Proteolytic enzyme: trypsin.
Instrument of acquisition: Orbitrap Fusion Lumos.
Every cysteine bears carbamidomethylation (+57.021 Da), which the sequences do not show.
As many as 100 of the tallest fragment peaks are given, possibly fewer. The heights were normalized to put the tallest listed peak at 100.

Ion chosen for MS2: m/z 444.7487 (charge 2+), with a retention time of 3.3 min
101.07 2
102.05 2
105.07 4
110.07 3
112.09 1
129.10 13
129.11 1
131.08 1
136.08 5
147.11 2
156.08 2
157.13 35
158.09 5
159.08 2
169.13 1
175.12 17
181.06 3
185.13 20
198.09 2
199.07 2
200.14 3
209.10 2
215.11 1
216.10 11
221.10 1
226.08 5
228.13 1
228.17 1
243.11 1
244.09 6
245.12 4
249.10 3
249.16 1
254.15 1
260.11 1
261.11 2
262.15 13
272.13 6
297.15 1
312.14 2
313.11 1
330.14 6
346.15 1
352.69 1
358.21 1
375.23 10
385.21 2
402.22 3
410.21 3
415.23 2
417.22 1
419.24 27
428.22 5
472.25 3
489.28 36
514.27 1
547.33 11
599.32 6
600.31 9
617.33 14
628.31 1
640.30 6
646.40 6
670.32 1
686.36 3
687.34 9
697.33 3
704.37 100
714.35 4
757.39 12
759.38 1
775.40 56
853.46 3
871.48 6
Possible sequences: {"LASQNISR": "99%"}
Formula: C36H65N13O13; Monoisotopic mass: 887.4825 Da; Share of listed intensity explained: 72%; Backbone bonds with an ion: 7 of 7; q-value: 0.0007; Observed mass: 887.483 Da
Annotation: 101.07 Q immonium, 112.09 R-NH3 immonium, 129.11 R immonium, 131.08 internal AS-CO, 157.13 a2, 158.09 y1-NH3, 159.08 internal AS, 175.12 y1, 185.13 b2, 198.09 internal SQ-H2O, 200.14 internal NI-CO, 215.11 internal QN-CO, 216.10 internal SQ, 228.13 internal NI, 243.11 internal QN, 245.12 y2-NH3, 254.15 b3-H2O, 262.15 y2, 330.14 internal SQN, 352.69 y6++, 358.21 y3-NH3, 375.23 y3, 472.25 y4-NH3, 489.28 y4, 514.27 b5, 599.32 y5-H2O, 600.31 y5-NH3, 617.33 y5, 686.36 y6-H2O, 687.34 y6-NH3, 704.37 y6, 757.39 y7-H2O, 775.40 y7